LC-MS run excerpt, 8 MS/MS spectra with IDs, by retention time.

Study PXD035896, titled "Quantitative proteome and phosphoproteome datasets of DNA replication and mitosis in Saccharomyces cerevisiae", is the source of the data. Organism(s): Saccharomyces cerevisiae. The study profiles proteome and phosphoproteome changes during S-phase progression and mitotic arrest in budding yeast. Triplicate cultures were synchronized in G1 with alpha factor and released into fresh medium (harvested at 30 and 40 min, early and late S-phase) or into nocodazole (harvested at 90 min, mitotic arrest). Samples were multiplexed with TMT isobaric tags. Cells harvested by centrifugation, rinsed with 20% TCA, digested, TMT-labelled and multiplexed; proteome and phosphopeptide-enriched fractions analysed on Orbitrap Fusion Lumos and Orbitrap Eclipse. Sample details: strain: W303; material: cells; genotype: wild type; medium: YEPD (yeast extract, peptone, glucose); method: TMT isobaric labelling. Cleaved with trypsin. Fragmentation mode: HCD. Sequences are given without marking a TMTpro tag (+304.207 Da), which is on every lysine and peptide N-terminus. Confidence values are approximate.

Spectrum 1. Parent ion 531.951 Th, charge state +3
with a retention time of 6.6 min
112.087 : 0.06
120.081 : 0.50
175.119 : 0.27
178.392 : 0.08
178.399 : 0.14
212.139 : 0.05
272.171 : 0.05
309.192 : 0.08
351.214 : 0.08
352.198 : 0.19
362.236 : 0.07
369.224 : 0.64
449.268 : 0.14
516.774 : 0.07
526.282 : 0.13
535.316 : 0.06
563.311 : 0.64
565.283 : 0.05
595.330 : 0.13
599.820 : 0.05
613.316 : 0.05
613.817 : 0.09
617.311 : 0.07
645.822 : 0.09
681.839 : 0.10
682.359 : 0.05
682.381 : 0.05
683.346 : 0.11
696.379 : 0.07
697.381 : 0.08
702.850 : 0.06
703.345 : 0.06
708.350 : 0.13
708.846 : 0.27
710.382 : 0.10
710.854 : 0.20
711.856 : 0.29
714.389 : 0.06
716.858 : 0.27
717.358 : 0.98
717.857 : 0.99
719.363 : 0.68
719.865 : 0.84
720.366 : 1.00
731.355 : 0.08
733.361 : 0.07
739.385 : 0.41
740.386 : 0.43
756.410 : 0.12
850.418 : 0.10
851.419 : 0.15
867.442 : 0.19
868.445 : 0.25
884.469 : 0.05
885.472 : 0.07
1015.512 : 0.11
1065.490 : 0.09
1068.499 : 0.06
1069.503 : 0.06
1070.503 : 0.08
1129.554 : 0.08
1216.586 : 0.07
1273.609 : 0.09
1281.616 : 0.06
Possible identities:
1) GSNFQGSSRPPR [99%]
Peaks accounted for: 112.087: immonium R-NH3; 120.081: immonium F; 175.119: y1; 272.171: y2; 351.214: y3-H2O; 352.198: y3-NH3; 362.236: b1; 369.224: y3; 449.268: b2; 535.316: a3; 563.311: b3; 595.330: y5-NH3; 613.316: b9²⁺; 682.359: y6-NH3; 682.381: a4; 710.382: b4; 739.385: y7-NH3; 756.410: y7; 867.442: y8-NH3; 884.469: y8

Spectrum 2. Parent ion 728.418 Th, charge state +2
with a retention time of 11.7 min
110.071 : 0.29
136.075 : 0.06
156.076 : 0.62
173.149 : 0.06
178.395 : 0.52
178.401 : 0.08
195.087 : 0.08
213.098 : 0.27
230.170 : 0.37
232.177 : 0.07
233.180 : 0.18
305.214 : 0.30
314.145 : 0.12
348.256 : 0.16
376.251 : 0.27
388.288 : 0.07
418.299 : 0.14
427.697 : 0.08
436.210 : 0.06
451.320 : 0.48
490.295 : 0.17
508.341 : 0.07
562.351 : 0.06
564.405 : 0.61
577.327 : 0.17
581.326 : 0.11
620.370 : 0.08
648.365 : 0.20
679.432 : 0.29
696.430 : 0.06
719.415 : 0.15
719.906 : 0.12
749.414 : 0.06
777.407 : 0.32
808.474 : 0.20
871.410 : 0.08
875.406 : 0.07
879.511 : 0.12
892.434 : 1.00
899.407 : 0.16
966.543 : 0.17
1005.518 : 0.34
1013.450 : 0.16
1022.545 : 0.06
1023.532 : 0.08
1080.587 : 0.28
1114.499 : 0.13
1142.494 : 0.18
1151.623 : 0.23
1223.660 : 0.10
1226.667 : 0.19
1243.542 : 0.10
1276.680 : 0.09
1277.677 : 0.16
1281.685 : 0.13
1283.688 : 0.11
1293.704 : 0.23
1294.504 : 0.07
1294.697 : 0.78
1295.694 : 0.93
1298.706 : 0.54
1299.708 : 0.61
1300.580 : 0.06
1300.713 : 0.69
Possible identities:
1) ANSAEDLK [99%]
Peaks accounted for: 305.214: intact tag; 348.256: a1; 376.251: b1; 451.320: y1; 490.295: b2; 564.405: y2; 577.327: b3; 620.370: a4; 648.365: b4; 679.432: y3; 719.415: precursor-H2O²⁺; 719.906: precursor-NH3²⁺; 749.414: a5; 777.407: b5; 808.474: y4; 875.406: b6-NH3; 879.511: y5; 892.434: b6; 966.543: y6; 1005.518: b7; 1080.587: y7

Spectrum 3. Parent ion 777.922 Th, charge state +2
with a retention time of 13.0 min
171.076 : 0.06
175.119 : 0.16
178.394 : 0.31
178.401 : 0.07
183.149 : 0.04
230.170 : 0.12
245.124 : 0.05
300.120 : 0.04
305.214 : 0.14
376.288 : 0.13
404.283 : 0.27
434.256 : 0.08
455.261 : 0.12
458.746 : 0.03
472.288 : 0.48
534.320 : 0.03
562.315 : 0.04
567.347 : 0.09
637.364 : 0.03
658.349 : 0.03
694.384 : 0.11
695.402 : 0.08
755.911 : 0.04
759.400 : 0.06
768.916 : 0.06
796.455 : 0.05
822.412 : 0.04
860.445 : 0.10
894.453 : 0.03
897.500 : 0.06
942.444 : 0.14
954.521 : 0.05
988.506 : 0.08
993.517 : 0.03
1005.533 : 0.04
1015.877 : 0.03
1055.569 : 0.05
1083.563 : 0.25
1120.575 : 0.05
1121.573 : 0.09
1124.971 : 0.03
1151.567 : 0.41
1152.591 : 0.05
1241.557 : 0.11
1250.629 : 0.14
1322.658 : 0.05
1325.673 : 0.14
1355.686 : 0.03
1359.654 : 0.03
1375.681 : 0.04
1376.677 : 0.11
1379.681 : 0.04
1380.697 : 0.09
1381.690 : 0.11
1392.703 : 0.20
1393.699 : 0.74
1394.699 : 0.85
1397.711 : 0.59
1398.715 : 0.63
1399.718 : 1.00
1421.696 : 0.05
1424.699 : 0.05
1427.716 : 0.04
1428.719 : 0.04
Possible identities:
1) VYQTTGEPLSR [90%]
Peaks accounted for: 175.119: y1; 245.124: y2-NH3; 305.214: intact tag; 376.288: a1; 404.283: b1; 455.261: y4-NH3; 472.288: y4; 567.347: b2; 658.349: y6; 695.402: b3; 759.400: y7; 768.916: precursor-H2O²⁺; 796.455: b4; 860.445: y8; 897.500: b5; 954.521: b6; 988.506: y9; 1055.569: a7; 1083.563: b7; 1151.567: y10

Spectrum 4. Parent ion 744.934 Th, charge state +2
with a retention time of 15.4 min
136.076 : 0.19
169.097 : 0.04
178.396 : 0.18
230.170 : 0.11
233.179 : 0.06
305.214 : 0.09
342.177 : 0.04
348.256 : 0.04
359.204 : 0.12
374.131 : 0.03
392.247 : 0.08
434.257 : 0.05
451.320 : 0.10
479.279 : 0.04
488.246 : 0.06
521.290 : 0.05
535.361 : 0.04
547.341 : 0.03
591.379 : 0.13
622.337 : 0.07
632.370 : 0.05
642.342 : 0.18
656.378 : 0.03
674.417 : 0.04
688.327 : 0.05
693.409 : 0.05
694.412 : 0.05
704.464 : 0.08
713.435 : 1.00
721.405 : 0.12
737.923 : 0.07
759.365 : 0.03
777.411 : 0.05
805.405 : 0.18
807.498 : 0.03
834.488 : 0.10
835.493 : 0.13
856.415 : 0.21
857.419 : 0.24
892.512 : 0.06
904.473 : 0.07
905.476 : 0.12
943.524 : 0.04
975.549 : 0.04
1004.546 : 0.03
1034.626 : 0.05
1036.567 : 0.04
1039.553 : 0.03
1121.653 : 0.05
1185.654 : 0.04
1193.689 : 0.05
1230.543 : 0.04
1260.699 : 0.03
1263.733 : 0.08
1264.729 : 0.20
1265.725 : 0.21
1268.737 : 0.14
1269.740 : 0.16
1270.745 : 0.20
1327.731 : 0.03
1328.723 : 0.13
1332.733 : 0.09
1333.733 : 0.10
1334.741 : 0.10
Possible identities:
1) SETVLGM(ox)K [90%]
Peaks accounted for: 305.214: intact tag; 392.247: b1; 451.320: y1; 521.290: b2; 591.379: y3-CH4SO; 622.337: b3; 693.409: a4; 704.464: y4-CH4SO; 721.405: b4; 834.488: b5

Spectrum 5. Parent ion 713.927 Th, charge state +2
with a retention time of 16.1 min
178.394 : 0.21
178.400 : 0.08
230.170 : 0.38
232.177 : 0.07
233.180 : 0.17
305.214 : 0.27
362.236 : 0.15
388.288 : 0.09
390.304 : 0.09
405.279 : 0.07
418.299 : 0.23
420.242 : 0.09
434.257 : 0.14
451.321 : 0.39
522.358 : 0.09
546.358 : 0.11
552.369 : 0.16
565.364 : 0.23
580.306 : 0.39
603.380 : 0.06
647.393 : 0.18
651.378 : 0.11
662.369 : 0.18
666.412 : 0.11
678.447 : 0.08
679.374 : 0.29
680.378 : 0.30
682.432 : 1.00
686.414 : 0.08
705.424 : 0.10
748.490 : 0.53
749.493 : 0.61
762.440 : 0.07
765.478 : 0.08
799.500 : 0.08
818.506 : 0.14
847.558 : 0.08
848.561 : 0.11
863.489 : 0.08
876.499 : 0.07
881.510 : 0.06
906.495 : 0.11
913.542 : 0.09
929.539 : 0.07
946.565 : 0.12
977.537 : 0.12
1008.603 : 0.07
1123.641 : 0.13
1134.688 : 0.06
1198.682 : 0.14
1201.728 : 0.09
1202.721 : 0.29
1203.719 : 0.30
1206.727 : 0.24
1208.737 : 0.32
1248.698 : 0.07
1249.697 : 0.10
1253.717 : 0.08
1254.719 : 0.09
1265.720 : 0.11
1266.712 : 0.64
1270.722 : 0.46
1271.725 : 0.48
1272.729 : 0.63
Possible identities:
1) EIDVTGGK [85%]
2) DIESINK [5%]
Peaks accounted for, taking the likeliest candidate: 305.214: intact tag; 434.257: b1; 451.321: y1; 565.364: y3; 662.369: b3; 666.412: y4; 765.478: y5

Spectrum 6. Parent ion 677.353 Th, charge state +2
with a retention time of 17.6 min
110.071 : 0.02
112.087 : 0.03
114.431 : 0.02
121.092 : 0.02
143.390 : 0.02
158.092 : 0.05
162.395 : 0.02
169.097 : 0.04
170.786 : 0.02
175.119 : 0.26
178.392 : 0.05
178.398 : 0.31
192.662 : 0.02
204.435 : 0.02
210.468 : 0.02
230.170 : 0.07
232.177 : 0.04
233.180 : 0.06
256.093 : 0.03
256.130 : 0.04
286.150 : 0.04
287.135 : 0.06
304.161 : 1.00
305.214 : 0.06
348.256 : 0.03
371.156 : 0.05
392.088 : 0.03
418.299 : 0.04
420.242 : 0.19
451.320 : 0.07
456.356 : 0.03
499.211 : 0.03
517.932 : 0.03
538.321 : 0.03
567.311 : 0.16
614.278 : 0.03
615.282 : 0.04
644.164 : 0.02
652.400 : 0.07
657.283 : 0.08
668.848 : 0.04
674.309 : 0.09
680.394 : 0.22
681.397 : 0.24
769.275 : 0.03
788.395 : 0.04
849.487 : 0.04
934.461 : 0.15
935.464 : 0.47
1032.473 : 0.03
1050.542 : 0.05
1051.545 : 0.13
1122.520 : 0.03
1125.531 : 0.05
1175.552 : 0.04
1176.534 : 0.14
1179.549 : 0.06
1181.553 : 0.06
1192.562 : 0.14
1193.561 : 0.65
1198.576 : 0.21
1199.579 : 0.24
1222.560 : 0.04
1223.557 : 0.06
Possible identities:
1) DFLPASDER [95%]
Peaks accounted for: 112.087: immonium R-NH3; 158.092: y1-NH3; 175.119: y1; 256.130: int(PAS); 286.150: y2-H2O; 287.135: y2-NH3; 304.161: y2; 305.214: intact tag; 371.156: int(PASD); 420.242: b1; 567.311: b2; 652.400: a3; 657.283: y6-NH3; 674.309: y6; 680.394: b3; 934.461: y8; 1050.542: b7

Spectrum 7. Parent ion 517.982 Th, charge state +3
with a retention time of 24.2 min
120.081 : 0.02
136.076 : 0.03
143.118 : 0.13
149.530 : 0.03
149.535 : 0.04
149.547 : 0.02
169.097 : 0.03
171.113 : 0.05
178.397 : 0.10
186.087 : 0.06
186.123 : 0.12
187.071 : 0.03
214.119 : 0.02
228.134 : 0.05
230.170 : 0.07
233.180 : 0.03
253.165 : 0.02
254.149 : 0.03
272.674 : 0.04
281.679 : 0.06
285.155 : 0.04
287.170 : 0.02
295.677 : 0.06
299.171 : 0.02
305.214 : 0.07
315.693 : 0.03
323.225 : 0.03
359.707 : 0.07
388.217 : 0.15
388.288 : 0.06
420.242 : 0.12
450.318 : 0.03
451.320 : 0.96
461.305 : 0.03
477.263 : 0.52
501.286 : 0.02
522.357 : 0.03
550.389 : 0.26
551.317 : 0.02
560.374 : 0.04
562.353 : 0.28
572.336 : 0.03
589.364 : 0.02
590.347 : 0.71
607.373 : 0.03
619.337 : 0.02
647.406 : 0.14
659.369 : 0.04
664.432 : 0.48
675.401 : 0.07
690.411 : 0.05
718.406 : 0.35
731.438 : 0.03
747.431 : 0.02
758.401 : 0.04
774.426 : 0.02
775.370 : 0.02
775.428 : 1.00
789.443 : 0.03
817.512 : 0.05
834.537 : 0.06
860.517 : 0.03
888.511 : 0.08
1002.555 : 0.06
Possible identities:
1) DGIQGINVK [99%]
Peaks accounted for: 143.118: int(GI-CO); 171.113: int(GI); 186.087: int(QG); 186.123: int(NV-CO); 214.119: int(NV); 228.134: int(IN); 285.155: int(GIN); 299.171: int(GIQ); 305.214: intact tag; 420.242: b1; 451.320: y1; 477.263: b2; 550.389: y2; 562.353: a3; 572.336: b3-H2O; 590.347: b3; 647.406: y3-NH3; 664.432: y3; 690.411: a4; 718.406: b4; 747.431: a5; 758.401: b5-NH3; 775.428: b5; 817.512: y5-NH3; 834.537: y5; 860.517: a6; 888.511: b6; 1002.555: b7

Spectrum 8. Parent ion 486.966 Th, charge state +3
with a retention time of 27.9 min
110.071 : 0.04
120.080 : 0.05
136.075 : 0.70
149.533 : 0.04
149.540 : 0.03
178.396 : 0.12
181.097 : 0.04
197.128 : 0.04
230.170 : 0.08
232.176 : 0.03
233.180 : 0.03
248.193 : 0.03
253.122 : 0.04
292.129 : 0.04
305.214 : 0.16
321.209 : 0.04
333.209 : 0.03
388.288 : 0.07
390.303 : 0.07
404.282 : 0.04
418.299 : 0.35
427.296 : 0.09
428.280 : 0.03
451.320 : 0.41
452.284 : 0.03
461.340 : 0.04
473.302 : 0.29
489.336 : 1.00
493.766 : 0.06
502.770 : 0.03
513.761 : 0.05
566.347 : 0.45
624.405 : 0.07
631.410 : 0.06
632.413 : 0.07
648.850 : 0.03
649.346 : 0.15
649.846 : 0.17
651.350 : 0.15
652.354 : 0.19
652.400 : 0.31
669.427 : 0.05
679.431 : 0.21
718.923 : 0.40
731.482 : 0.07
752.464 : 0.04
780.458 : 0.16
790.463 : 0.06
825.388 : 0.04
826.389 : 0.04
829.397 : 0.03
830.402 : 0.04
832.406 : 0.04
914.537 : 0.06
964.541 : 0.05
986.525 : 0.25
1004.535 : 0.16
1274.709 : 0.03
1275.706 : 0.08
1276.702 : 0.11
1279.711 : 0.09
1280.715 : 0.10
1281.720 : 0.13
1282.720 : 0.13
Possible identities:
1) LAYQLDK [98%]
Peaks accounted for: 136.075: immonium Y; 292.129: int(YQ); 305.214: intact tag; 390.303: a1; 418.299: b1; 451.320: y1; 461.340: a2; 489.336: b2; 566.347: y2; 624.405: a3; 652.400: b3; 679.431: y3; 752.464: a4; 780.458: b4; 790.463: y4-NH3